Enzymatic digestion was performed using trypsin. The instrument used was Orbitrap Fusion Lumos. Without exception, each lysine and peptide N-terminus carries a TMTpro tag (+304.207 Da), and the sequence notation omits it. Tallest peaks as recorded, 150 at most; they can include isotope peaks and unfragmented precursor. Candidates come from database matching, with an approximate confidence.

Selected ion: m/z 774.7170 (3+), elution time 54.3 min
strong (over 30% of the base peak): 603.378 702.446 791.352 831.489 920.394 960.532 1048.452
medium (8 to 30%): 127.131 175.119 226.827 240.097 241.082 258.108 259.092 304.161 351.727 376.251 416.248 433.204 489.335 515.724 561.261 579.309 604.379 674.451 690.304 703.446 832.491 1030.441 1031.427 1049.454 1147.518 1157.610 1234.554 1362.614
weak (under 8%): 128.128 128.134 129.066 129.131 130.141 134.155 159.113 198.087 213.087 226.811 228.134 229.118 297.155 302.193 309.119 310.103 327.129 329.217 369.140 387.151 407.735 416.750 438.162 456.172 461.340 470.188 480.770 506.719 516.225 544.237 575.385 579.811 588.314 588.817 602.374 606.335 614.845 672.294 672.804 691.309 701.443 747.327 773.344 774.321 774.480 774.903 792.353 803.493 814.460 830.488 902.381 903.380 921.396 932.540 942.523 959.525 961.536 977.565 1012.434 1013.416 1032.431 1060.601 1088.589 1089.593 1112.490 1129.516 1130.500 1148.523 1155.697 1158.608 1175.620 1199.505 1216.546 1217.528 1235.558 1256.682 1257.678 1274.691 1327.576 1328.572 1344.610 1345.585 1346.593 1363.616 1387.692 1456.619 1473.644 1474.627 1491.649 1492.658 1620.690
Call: ALNVEEQSVQETEQEER
Match confidence: confident
Lower-ranked matches: -
Mods: only the fixed ones | Formula: C89[13C]7H157N25[15N]2O39 | Monoisotopic mass: 2321.1308 Da | Intensity explained: 82% | Bond coverage: 16 of 16 | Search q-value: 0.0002
Peak identities:
175.12	y1
304.16	y2
433.20	y3
561.26	y4
690.30	y5
791.35	y6
920.39	y7
1048.45	y8
1147.52	y9
1234.55	y10
1362.61	y11
1491.65	y12
1620.69	y13
376.25	b1
489.34	b2
603.38	b3
702.45	b4
831.49	b5
960.53	b6
1088.59	b7
1175.62	b8
1274.69	b9
544.24	y4-NH3
672.29	y5-H2O
902.38	y7-H2O
1030.44	y8-H2O
1031.43	y8-NH3
515.72	y8-H2O++
1129.52	y9-H2O
1130.50	y9-NH3
1216.55	y10-H2O
1217.53	y10-NH3
1344.61	y11-H2O
1345.59	y11-NH3
672.80	y11-H2O++
1473.64	y12-H2O
1474.63	y12-NH3
814.46	b5-NH3
942.52	b6-H2O
1157.61	b8-H2O
1256.68	b9-H2O
461.34	a2
575.39	a3
674.45	a4
803.49	a5
932.54	a6
1060.60	a7
228.13	int LN
229.12	int VE
240.10	int EQ-H2O
241.08	int EE-H2O
258.11	int EQ
259.09	int EE
369.14	int EEQ-H2O
387.15	int EEQ
127.13	reporter ion
128.13	reporter ion
128.13	reporter ion
129.13	reporter ion
130.14	reporter ion
134.16	reporter ion
516.23	y8-H2O++ 13C
604.38	b3 13C
691.31	y5 13C
703.45	b4 13C
792.35	y6 13C
832.49	b5 13C
903.38	y7-H2O 13C
921.40	y7 13C
961.54	b6 13C
1032.43	y8-NH3 13C
1049.45	y8 13C
1089.59	b7 13C
1148.52	y9 13C
1158.61	b8-H2O 13C
1235.56	y10 13C
1257.68	b9-H2O 13C
1346.59	y11-NH3 13C
1363.62	y11 13C
1492.66	y12 13C